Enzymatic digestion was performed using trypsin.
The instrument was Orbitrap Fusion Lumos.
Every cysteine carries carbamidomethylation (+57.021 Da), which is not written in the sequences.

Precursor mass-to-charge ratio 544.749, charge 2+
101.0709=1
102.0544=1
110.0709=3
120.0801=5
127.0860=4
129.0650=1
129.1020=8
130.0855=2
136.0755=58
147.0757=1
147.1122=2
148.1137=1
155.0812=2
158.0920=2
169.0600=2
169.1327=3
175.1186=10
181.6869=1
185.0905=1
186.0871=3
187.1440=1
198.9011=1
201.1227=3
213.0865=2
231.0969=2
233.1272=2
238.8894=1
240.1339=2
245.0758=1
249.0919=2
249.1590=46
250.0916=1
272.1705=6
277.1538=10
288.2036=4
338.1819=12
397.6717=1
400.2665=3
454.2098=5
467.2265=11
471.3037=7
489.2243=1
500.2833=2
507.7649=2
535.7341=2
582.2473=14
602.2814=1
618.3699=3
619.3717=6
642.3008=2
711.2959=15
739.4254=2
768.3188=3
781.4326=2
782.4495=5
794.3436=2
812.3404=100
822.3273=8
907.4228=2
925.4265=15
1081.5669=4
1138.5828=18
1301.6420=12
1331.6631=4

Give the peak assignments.
imm. E (102.0544), imm. Y (136.0755), y1-17 (158.0920), y1 (175.1186), internal-TE-18 (213.0865), internal-TE (231.0969), internal-ED (245.0758), a2 (249.1590), b2 (277.1538), y2 (338.1819), y6-18^2+ (397.6717), y7-18^2+ (454.2098), y3 (467.2265), y4 (582.2473), y5 (711.2959), y6 (812.3404), y7-18 (907.4228), y7 (925.4265)

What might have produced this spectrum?
YLTEDEYR
Estimated probability: 99%
Other contenders: nothing close